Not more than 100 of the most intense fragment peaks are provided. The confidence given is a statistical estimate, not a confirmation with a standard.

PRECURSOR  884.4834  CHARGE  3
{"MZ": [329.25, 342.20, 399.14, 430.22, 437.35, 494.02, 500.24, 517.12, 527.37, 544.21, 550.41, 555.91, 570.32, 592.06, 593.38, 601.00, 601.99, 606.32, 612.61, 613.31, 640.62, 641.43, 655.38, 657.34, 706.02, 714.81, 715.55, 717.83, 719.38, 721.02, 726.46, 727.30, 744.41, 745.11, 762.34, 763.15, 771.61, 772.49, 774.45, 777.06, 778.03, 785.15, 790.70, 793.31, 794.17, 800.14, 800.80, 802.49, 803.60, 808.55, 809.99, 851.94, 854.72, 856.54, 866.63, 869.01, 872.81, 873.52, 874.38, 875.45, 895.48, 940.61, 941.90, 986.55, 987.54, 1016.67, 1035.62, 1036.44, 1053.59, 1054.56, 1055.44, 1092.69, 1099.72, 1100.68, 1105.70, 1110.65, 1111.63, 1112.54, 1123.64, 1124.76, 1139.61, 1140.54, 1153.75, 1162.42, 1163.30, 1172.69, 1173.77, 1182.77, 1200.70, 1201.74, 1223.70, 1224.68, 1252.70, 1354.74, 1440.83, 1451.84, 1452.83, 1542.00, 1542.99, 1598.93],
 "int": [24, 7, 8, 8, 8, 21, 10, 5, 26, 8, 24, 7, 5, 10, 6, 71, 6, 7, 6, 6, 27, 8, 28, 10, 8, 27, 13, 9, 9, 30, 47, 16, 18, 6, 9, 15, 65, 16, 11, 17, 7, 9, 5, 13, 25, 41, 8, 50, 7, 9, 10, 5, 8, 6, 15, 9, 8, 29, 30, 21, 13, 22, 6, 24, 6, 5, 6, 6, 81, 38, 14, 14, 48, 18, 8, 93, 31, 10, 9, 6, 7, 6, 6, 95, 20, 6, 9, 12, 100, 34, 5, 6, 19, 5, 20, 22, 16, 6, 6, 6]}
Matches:
  (tmt)-AMNLDVLLTPMLGPALDLNTPGR, confident
Mods: a TMT 6/10/11-plex tag on the N-terminus
Molecular formula: C114[13C]4H200N29[15N]O34S2
Calculated mass: 2650.4389 Da
Intensity explained: 60%
Bonds covered: 14 of 22
Protein match: Fatty-acid amide hydrolase 1 (Faah, P97612)
Species: Rattus norvegicus
Neutral mass: 2650.428 Da
Peak annotations: y3 329.25; y4 430.22; b7 2+ 494.02; y10 2+ or y5-NH3 527.37; y5 544.21; y11 2+ 555.91; b9 2+ 601.00; y12 2+ 612.61; y6 657.34; b11-H2O 2+ 706.02; b11 2+ 714.81; y14 2+ 726.46; b12 2+ 771.61; y7 772.49; b5 774.45; y15 2+ 777.06; b13 2+ 800.14; b6-NH3 856.54; b6 873.52; b16 2+ 940.61; b7 986.55; b7 iso1 987.54; y10-H2O 1035.62; y10 1053.59; y10 iso1 1054.56; b8 1099.72; b8 iso1 1100.68; y11 or y21 2+ 1110.65; b20 2+ 1162.42; a9 1172.69; b9-H2O 1182.77; b9 1200.70; b9 iso1 1201.74; y12 1223.70; y13 1354.74; y14 1451.84; y14 iso1 1452.83; b12 1542.00; b12 iso1 1542.99; b13 1598.93

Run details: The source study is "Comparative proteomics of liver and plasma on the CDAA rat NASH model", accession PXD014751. Sample source (organism): Rattus norvegicus. Sample details: strain: Han Wistar (RjHan:WI); time: 12 weeks on diet; diet: CDAA and CSAA animals mixed in one TMT plex. Digestion: trypsin. The measurements used Orbitrap Fusion Lumos as the mass spectrometer and CID for fragmentation. Expect fragment mass errors of up to 0.5 m/z.